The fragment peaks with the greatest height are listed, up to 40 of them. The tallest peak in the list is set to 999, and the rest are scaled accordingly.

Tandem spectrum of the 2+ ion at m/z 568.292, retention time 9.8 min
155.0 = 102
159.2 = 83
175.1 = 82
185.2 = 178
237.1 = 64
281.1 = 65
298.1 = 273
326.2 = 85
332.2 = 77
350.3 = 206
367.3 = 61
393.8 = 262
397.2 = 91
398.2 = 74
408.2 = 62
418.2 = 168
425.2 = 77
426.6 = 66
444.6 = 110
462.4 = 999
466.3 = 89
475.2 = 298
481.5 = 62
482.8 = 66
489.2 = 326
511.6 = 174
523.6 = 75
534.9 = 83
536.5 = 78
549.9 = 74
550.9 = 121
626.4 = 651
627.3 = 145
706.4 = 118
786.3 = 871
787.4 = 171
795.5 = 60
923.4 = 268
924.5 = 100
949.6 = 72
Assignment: LVHC(cam)HAGVSR
Certainty: 0.99
Could also be: none
Mods: carbamidomethylation on C4
Share of listed intensity explained: 64%
Bond coverage: 6 of 9
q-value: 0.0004
Protein's organism: Homo sapiens
Neutral mass: 1134.569 Da
Order not shown by the fragments: L1-V2, G7-S9
Fragment matches: 175.1 [y_1] | 185.2 [a_2] | 332.2 [b_3-H2O] | 350.3 [b_3] | 393.8 [y_7 2+] | 418.2 [y_4] | 462.4 [y_8 2+] | 489.2 [y_5] | 626.4 [y_6] | 627.3 [y_6 iso1] | 786.3 [y_7] | 787.4 [y_7 iso1] | 923.4 [y_8] | 924.5 [y_8 iso1]

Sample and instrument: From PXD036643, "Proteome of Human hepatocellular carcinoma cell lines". The sample material stems from Homo sapiens. Recorded for this sample: run type: fraction series; strain: HCCLM3; material: cultured cells; health: hepatocellular carcinoma; medium: DMEM with 10% fetal bovine serum; extract: whole-cell lysate tryptic peptides, high-pH reversed-phase fractionated; fraction: 4. The digestion used trypsin. MS2 spectra: HCD, acquired on Q Exactive HF. Fragment tolerance: 0.5 m/z.